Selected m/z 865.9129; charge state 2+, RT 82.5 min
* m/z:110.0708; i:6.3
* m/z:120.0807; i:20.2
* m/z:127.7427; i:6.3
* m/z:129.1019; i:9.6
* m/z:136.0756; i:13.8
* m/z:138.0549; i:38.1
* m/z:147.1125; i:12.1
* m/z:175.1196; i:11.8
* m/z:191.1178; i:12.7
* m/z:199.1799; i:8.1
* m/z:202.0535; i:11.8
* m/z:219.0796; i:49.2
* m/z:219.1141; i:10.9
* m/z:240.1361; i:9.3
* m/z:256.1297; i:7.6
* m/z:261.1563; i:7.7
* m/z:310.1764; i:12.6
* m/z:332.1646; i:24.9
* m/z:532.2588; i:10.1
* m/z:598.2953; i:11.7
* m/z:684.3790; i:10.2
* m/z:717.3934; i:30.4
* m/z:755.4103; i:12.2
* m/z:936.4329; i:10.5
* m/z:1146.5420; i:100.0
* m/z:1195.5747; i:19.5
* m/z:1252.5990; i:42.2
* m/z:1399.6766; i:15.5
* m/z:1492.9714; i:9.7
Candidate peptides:
- AM(+15.99)LFGPNNDANLFYK (prob. 99%)
Mods: oxidation on M2
Formula: C79H115N19O23S
Monoisotopic mass: 1729.8134 Da
Backbone bonds with an ion: 8 of 14
Protein's organism: Toxoplasma gondii
Neutral mass: 1729.811 Da
Ions assigned: 147.1125 -> y1 | 310.1764 -> y2 | 684.3790 -> y5 | 755.4103 -> y6 | 1195.5747 -> y10 | 598.2953 -> y10²⁺ | 1252.5990 -> y11 | 1399.6766 -> y12 | 219.0796 -> b2 | 332.1646 -> b3 | 129.1019 -> y1-H2O | 120.0807 -> imm. F | 136.0756 -> imm. Y

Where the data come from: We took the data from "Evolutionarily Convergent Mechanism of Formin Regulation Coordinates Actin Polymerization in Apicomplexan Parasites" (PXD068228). The sample analysed here came from Toxoplasma gondii ME49. The sample was digested using trypsin. The experiment used Orbitrap Eclipse as its mass spectrometer.